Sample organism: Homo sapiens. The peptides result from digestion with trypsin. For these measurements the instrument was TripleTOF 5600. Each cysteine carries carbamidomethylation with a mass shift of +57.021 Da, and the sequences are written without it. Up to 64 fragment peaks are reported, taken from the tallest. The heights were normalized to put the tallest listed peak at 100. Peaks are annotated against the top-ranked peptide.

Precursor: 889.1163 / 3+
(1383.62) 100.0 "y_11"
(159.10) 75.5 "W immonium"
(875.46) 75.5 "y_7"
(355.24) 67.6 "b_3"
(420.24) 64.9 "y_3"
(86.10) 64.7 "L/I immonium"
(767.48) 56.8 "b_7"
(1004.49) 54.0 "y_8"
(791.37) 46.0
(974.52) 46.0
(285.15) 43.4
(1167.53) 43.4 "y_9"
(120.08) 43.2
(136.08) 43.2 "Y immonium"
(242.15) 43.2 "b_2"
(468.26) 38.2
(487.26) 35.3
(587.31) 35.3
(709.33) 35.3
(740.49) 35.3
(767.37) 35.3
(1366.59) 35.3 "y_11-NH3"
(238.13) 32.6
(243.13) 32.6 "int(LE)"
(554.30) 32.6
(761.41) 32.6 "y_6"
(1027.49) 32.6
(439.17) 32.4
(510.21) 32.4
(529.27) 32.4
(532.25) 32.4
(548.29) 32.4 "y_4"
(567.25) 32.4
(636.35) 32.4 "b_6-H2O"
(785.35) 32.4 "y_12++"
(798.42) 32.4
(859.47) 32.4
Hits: {"IQLLEGLLESWSEYENNVQCLK": "confident"}
Calculated mass: 2664.3105 Da
Precursor error: +6.2 ppm
Share of listed intensity explained: 55%
Backbone bonds with an ion: 11 of 21
Protein: Nesprin-1 (SYNE1, Q8NF91)
Protein positions: 7014-7035
Protein's organism: Homo sapiens
Measured neutral mass: 2664.327 Da